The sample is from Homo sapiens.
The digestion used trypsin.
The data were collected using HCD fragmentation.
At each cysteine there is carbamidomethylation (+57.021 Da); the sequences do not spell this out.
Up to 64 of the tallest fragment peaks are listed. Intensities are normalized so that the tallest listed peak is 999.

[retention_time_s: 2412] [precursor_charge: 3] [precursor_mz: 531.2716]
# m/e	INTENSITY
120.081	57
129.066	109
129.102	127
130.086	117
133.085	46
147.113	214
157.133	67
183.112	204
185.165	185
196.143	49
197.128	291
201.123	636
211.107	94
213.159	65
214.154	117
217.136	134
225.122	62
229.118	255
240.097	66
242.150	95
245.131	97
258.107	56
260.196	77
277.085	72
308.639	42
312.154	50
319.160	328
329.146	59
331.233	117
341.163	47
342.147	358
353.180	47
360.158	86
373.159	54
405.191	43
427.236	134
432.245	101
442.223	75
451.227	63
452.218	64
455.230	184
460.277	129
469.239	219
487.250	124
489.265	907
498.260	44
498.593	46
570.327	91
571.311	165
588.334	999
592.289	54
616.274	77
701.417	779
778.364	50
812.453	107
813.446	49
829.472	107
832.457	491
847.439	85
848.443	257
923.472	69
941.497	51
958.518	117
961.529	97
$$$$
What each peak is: 129.102 = y1-H2O+, 130.086 = y1-NH3+, 147.113 = y1+, 214.154 = a2+, 225.122 = b2-NH3+, 242.150 = b2+, 260.196 = y2+, 312.154 = b3-NH3+, 329.146 = QEA internal, 331.233 = y3+, 460.277 = y4+, 469.239 = b5-H2O+, 487.250 = b5+, 570.327 = y5-H2O+, 571.311 = y5-NH3+, 588.334 = y5+, 616.274 = b6-H2O+, 701.417 = y6+, 812.453 = y7-NH3+, 829.472 = y7+, 941.497 = y8-NH3+, 958.518 = y8+
Peptide call: QISSAM(+15.99)EQLQEALK [99%]
Mods: oxidation on M6; Chemical formula: C66H114N18O25S; Monoisotopic mass: 1590.7923 Da; Mass error: +0.4 ppm; Share of listed intensity explained: 39%; Backbone bonds with an ion: 10 of 13; Organism: Homo sapiens; Order not shown by the fragments: Q1-I2, S3-A5